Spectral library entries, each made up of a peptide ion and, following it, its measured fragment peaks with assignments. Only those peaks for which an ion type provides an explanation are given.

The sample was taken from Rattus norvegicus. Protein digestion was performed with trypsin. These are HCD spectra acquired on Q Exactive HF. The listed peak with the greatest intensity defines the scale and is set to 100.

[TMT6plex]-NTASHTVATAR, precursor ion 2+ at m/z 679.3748
110.072 16 H immonium
158.093 14 y1-NH3
175.119 100 y1
230.171 69 whole tag
330.178 16 y3-NH3
344.211 54 b1
412.220 24 b6-H2O++
421.225 20 b6++
445.261 24 b2
506.280 19 b8++
516.302 15 b3
517.302 18 y5
547.795 16 b9-H2O++
603.331 24 b4
670.375 54 precursor-H2O++
670.862 56 precursor-NH3++
842.445 27 y8
913.489 27 y9
1014.538 28 y10
Confidence in the match: 99%

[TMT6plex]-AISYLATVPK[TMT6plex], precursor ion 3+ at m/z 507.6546
136.076 14 Y immonium
155.082 5 internal AT-H2O
173.092 1 internal AT
173.129 3 internal IS-CO
183.113 1 internal IS-H2O
201.124 1 internal IS
230.171 19 whole tag
237.168 15 y2++
301.208 3 b1
376.276 25 y1
414.292 4 b2
473.329 100 y2
483.314 3 b3-H2O
501.325 9 b3
501.813 3 y7-H2O++
572.400 3 y3
636.396 4 a4
646.377 5 b4-H2O
664.388 39 b4
744.482 1 y5
777.473 20 b5
848.509 11 b6
931.547 18 b7-H2O
949.557 5 b7
Confidence in the match: 99%

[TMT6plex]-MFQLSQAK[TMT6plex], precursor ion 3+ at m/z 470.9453
101.072 6 Q immonium
104.054 5 M immonium
120.081 22 F immonium
230.171 56 whole tag
361.210 5 b1
376.276 58 y1
447.314 100 y2
508.282 14 b2
558.348 4 y3-NH3
575.372 8 y3
608.344 4 a3
636.342 28 b3
662.402 6 y4
749.426 5 b4
Confidence in the match: 99%

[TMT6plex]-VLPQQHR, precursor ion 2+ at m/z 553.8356
110.072 42 H immonium
112.087 11 R-NH3 immonium
157.109 4 y1-H2O
158.093 12 y1-NH3
175.119 100 y1
230.171 51 whole tag
295.152 6 y2-NH3
301.244 13 a1
312.177 7 y2
329.239 31 b1
442.324 26 b2
466.778 4 b6++
544.838 4 precursor-H2O++
545.325 22 precursor-NH3++
648.326 5 y5-NH3
665.348 32 y5
667.440 7 b4
778.430 21 y6
795.496 16 b5
932.556 11 b6
Confidence in the match: 90%

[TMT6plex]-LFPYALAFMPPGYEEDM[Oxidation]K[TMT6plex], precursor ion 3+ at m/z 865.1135
102.056 3 E immonium
104.054 11 M immonium
120.081 72 F immonium
136.076 13 Y immonium
155.082 3 internal PG
185.129 3 internal AL
219.114 3 internal AF
230.170 9 whole tag
252.134 4 internal PPG
343.254 7 b1
376.276 11 y1
415.198 3 internal PPGY
459.314 10 y2-CH4SO
490.323 20 b2
523.315 13 y2
544.239 3 internal PPGYE
574.338 4 y3-CH4SO
575.283 8 y8-CH4SO++
607.283 15 y8++
623.813 61 y9-CH4SO++
638.335 4 y3
646.801 3 y9-H2O++
655.812 98 y9++
663.351 2 internal PYALAF
750.441 18 b4
767.391 6 y4
821.478 100 b5
832.424 5 y5-CH4SO
896.434 5 y5
906.563 2 a6
934.561 27 b6
1005.599 58 b7
1052.507 9 y16++
1116.508 9 y7
1124.676 6 a8
1149.566 18 y8-CH4SO
1152.672 41 b8
1213.564 16 y8
1246.621 39 y9-CH4SO
1283.710 18 b9
1292.598 4 y9-H2O
1310.618 46 y9
1377.653 3 y10-CH4SO
Confidence in the match: 99%

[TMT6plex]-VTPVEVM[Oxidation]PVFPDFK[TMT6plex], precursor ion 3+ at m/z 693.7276
102.056 9 E immonium
104.053 42 M immonium
120.081 100 F immonium
230.171 21 whole tag
329.241 4 b1
344.199 3 internal PVF
368.218 9 y4++
376.276 19 y1
430.288 10 b2
441.752 6 y5++
523.345 26 y2
626.410 13 b4
638.373 9 y3
672.392 5 precursor-CH4SO+++
735.426 47 y4
755.452 44 b5
854.521 20 b6
882.493 24 y5
937.556 8 b7-CH4SO
1001.555 23 b7
1078.615 10 y7
Confidence in the match: 99%